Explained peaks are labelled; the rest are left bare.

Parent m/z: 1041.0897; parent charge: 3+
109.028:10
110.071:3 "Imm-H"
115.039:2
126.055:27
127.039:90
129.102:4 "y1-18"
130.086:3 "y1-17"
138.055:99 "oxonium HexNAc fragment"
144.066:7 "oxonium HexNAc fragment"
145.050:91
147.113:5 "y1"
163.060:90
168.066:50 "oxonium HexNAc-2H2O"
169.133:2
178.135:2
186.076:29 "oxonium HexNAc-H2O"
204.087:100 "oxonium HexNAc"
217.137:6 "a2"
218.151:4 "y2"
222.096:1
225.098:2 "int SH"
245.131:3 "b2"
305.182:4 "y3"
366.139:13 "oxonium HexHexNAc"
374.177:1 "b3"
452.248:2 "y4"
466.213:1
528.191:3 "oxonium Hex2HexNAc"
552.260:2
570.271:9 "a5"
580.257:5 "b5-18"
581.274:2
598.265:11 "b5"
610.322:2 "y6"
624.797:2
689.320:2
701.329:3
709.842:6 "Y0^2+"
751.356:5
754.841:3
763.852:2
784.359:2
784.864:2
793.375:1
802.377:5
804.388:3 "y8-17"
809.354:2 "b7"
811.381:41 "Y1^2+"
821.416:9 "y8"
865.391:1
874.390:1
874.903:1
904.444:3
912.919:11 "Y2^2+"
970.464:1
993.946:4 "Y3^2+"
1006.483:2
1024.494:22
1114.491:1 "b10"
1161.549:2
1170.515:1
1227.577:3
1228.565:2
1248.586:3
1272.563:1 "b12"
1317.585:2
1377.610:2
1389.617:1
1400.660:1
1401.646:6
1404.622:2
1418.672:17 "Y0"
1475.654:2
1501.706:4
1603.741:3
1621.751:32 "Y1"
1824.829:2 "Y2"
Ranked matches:
1. IMESHPN[Glycan:HexNAc2Hex8]GTFSAK: fairly high, 90%
Chemical formula: C125H201N19O70S; Calculated mass: 3120.2473 Da; Explained intensity: 54%; Cleavages seen: 8 of 12; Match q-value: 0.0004; Protein match: Immunoglobulin heavy constant mu (Ighm, P01872); Residues: 274-286; Precursor neutral mass: 3120.247 Da; Order not shown by the fragments: I1-M2, S4-H5, P6-N7, G8-T9

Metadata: Derived from Mus musculus. Sample details: material: spleen. Digestion protease: trypsin. Source instrument: LTQ Orbitrap Velos.